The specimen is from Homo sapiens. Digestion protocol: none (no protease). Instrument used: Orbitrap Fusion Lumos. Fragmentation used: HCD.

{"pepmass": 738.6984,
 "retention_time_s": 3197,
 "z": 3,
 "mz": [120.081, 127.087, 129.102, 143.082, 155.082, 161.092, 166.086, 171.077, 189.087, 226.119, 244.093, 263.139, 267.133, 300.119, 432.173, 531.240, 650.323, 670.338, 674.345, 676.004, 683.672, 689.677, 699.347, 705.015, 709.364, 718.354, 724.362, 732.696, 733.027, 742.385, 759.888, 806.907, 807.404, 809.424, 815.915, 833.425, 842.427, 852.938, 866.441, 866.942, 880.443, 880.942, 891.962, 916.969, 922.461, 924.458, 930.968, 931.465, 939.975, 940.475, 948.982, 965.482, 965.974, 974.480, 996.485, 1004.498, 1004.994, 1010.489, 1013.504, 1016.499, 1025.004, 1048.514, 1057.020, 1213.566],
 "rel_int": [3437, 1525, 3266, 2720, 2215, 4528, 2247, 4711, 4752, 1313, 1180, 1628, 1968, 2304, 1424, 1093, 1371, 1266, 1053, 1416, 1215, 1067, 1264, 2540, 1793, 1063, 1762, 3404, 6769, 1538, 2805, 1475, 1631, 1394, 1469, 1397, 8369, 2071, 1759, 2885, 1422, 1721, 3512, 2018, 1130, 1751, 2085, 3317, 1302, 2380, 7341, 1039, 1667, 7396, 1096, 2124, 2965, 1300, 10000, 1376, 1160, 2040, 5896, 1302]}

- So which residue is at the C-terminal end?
  Phenylalanine, written F.

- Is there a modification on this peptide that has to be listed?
  Nope.

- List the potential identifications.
  TSENVAERFGISREKQDTF
Est. probability: 99%

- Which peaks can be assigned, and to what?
  120.081 = imm. F; 161.092 = a2; 166.086 = y1; 171.077 = b2-H2O; 189.087 = b2; 244.093 = int(EN); 267.133 = y2; 300.119 = b3-H2O; 432.173 = b4; 531.240 = b5; 676.004 = y17³⁺; 705.015 = y18³⁺; 724.362 = b13²⁺; 732.696 = p-H2O³⁺; 733.027 = p-NH3³⁺; 742.385 = y12²⁺; 806.907 = y13²⁺; 807.404 = y13²⁺ iso1; 833.425 = y14-H2O²⁺; 842.427 = y14²⁺; 852.938 = b15²⁺; 891.962 = y15²⁺; 916.969 = b16²⁺; 939.975 = y16-H2O²⁺; 940.475 = y16-NH3²⁺; 948.982 = y16²⁺; 965.482 = b17-H2O²⁺; 965.974 = b17-NH3²⁺; 974.480 = b17²⁺; 1004.498 = y17-H2O²⁺; 1004.994 = y17-NH3²⁺; 1010.489 = y8; 1013.504 = y17²⁺; 1025.004 = b18²⁺; 1048.514 = y18-NH3²⁺; 1057.020 = y18²⁺